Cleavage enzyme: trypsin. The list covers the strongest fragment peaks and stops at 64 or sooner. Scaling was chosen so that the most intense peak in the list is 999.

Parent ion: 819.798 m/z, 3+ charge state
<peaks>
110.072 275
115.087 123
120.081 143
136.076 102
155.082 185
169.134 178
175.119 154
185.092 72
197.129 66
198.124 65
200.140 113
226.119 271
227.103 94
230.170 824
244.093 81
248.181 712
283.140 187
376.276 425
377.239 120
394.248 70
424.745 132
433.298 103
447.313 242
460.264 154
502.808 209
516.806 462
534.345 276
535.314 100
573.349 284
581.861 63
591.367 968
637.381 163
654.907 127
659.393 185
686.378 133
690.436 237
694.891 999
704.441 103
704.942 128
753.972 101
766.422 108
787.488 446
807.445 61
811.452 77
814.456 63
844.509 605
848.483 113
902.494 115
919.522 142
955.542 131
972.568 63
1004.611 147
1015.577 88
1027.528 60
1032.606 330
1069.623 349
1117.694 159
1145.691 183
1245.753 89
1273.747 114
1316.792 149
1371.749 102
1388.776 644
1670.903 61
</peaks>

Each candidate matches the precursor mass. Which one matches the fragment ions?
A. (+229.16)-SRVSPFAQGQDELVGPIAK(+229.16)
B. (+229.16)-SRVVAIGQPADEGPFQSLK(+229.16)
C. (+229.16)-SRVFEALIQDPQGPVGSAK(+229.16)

The answer is (+229.16)-SRVFEALIQDPQGPVGSAK(+229.16), option C. Matched fragment ions of the b and y series: 3 for A, 2 for B and 25 for C.

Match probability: 0.99
Ion assignments: immonium F (120.081); GP internal (155.082); PV-CO internal (169.134); PV internal (197.129); PQ-CO internal (198.124); PQ internal (226.119); tag ion (230.170); QD internal (244.093); PQG internal (283.140); y1 (376.276); y6(2+) (394.248); b5(2+) (424.745); y2 (447.313); b6(2+) (460.264); b7(2+) (516.806); y3 (534.345); y9(2+) (535.314); b8(2+) (573.349); y4 (591.367); b9(2+) (637.381); b10-NH3(2+) (686.378); y5 (690.436); b10(2+) (694.891); y6 (787.488); b12(2+) (807.445); y7 (844.509); b5 (848.483); b6-NH3 (902.494); b6 (919.522); y8-NH3 (955.542); y8 (972.568); a7 (1004.611); b7-NH3 (1015.577); b7 (1032.606); y9 (1069.623); a8 (1117.694); b8 (1145.691); a9 (1245.753); b9 (1273.747); b10-NH3 (1371.749); b10 (1388.776); b13 (1670.903)